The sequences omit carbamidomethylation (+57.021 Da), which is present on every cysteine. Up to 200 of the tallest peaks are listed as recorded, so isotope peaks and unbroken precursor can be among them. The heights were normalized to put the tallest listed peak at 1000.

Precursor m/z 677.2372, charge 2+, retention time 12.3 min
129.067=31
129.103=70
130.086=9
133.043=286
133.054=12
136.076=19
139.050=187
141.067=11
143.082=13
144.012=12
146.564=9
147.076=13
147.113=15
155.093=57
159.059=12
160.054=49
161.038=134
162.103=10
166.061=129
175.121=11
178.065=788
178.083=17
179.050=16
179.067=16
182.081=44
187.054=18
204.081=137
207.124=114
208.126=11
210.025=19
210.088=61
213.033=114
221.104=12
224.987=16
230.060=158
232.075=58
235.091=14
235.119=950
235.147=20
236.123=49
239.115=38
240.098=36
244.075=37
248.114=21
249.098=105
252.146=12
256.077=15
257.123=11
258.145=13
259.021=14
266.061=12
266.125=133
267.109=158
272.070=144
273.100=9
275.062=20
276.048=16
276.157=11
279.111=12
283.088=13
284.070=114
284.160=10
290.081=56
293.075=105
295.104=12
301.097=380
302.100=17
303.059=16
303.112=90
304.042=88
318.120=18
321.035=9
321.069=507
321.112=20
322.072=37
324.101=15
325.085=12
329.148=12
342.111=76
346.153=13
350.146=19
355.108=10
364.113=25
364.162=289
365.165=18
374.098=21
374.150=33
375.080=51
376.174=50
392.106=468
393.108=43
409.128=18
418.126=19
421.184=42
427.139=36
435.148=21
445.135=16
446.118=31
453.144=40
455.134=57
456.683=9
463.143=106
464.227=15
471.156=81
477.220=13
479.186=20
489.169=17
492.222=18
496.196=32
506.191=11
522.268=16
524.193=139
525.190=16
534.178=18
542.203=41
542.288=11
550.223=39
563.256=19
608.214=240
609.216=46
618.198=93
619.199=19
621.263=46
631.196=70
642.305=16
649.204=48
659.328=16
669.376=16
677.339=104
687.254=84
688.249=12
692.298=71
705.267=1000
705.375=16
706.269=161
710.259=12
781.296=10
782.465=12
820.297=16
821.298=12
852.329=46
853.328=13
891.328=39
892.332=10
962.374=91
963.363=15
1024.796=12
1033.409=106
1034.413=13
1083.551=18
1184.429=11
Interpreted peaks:
y1 182.081
y2 342.111
y3 471.156
y4 608.214
y5 705.267
y6 820.297
y7 891.328
y8 962.374
y9 1033.409
b2 321.069
b3 392.106
b4 463.143
b5 534.178
b6 649.204
y2-H2O 324.101
y3-H2O 453.144
y5-H2O 687.254
b2-H2O 303.059
b3-H2O 374.098
b4-H2O 445.135
b6-H2O 631.196
a1 133.043
a2 293.075
a3 364.113
a4 435.148
internal CAA 303.112
internal AAAD 329.148
internal PHE-H2O 346.153
internal DPH 350.146
internal PHE 364.162
internal CAAA 374.150
internal HEC-H2O 409.128
internal ADPH 421.184
internal HEC 427.139
internal DPHE 479.186
internal PHEC 524.193
imm. Y 136.076
b2 iso1 322.072
internal PHE iso1 365.165
b3 iso1 393.108
y4 iso1 609.216
y5 iso1 706.269
y6 iso1 821.298
y7 iso1 892.332
y9 iso1 1034.413
Candidate peptides:
1. CCAAADPHECY, probability 99%
Formula: C53H76N16O20S3
Calculated mass: 1352.4584 Da
Matched intensity: 44%
Cleavages seen: 9 of 10
From protein: Albumin (ALB, P02768)
Residues: 384-394
Organism: Homo sapiens
Measured neutral mass: 1352.460 Da
Termini: one end was not made by the enzyme
Residues the ladder does not order: none

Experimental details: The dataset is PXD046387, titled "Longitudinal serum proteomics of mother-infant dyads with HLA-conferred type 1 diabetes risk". The material is from Homo sapiens. The sample: material: serum; clinical group: HLA-conferred type 1 diabetes risk. Digested with trypsin. Instrument: Q Exactive HF, HCD.